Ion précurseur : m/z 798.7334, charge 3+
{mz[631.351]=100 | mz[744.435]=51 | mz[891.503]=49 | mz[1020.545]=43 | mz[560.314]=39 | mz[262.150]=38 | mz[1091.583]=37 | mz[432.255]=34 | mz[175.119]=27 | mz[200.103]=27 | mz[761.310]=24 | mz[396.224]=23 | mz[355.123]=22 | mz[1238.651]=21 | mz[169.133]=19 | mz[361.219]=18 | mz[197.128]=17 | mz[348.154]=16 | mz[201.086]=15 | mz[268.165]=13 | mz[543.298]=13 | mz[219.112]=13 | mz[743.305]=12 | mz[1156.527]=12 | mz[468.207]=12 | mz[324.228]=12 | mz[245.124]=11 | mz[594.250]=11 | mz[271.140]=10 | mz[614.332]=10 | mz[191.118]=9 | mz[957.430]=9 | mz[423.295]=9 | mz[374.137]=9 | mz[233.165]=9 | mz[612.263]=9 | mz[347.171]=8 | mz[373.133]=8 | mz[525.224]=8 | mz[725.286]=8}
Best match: EGADLGSMPVAQFAEFLAQAVSR, 99%
Modified residues: none
Formula: C105H164N28O34S
Theoretical neutral mass: 2393.1685 Da
Observed mass: 2393.178 Da
Peak labels:
{mz[631.351]=100 [y6] | mz[744.435]=51 [y7] | mz[891.503]=49 [y8] | mz[1020.545]=43 [y9] | mz[560.314]=39 [y5] | mz[262.150]=38 [y2] | mz[1091.583]=37 [y10] | mz[432.255]=34 [y4] | mz[175.119]=27 [y1] | mz[200.103]=27 [int(AQ)] | mz[761.310]=24 [b8] | mz[396.224]=23 [int(PVAQ)] | mz[355.123]=22 [b4-H2O] | mz[1238.651]=21 [y11] | mz[169.133]=19 [int(PV-CO)] | mz[361.219]=18 [y3] | mz[197.128]=17 [int(PV)] | mz[348.154]=16 [int(FAE)] | mz[201.086]=15 [int(AE)] | mz[268.165]=13 [int(PVA)] | mz[543.298]=13 [n/a] | mz[219.112]=13 [int(FA)] | mz[743.305]=12 [b8-H2O] | mz[1156.527]=12 [b12] | mz[468.207]=12 [b5-H2O] | mz[324.228]=12 [n/a] | mz[245.124]=11 [y2-NH3] | mz[594.250]=11 [n/a] | mz[271.140]=10 [int(AQA)] | mz[614.332]=10 [int(PVAQFA)] | mz[191.118]=9 [int(FA-CO)] | mz[957.430]=9 [b10] | mz[423.295]=9 [n/a] | mz[374.137]=9 [n/a] | mz[233.165]=9 [n/a] | mz[612.263]=9 [b7-H2O] | mz[347.171]=8 [int(AQF)] | mz[373.133]=8 [b4] | mz[525.224]=8 [b6-H2O] | mz[725.286]=8 [n/a]}

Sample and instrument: Proteins were proteolysed with trypsin. Instrument = Q Exactive; fragmentation = HCD.